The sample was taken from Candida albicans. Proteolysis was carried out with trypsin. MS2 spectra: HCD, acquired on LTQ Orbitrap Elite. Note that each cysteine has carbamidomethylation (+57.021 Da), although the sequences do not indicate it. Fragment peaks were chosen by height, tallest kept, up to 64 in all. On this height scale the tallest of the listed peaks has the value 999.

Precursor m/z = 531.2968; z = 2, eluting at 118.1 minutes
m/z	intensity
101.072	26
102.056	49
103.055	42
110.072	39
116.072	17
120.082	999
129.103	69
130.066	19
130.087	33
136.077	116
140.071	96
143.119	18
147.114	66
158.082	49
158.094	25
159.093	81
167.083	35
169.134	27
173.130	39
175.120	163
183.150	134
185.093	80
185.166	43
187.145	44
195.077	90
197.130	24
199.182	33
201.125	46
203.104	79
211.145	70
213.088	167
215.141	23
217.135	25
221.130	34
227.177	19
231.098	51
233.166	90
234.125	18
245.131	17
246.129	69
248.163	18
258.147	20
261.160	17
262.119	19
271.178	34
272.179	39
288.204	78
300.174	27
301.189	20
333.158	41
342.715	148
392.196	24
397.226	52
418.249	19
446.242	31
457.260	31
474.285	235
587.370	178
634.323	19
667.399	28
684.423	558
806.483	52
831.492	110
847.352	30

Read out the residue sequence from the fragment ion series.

Precursor at m/z 531.2968 and 2+, hence neutral mass 1060.579 Da.

y ladder, read from the C-terminal end, beginning with water plus a proton (19.018):
y1 175.120: +156.102 = R
y2 288.204: +113.084 = L/I
y3 474.285: +186.081 = W
y4 587.370: +113.085 = L/I
y5 684.423: +97.053 = P
y6 831.492: +147.069 = F
From the last y ion to the intact peptide (MH+): 230.09 = a gap that fits E + T, or M + V (order open)

Sequence with mass gaps: <230.09>FPLWLR. I and L are not distinguished.

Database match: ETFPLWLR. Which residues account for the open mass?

ET weighs 230.090, for the gap of 230.09.
Whole peptide: calculated 1060.571 Da, measured 1060.579.

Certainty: very strong
Peak identities: y1 at 175.120, y2 at 288.204, y3 at 474.285, y4 at 587.370, y5 at 684.423, y5(2+) at 342.715, y6 at 831.492, b2 at 231.098, y1-NH3 at 158.094, y2-NH3 at 271.178, y3-NH3 at 457.260, y5-NH3 at 667.399, b2-H2O at 213.088, a1 at 102.056, a2 at 203.104, int(PL-CO) at 183.150, int(PL) at 211.145, int(FP-CO) at 217.135, int(FP) at 245.131, int(LW-CO) at 272.179, int(LW) at 300.174, int(PLW) at 397.226, imm F at 120.082, imm W at 159.093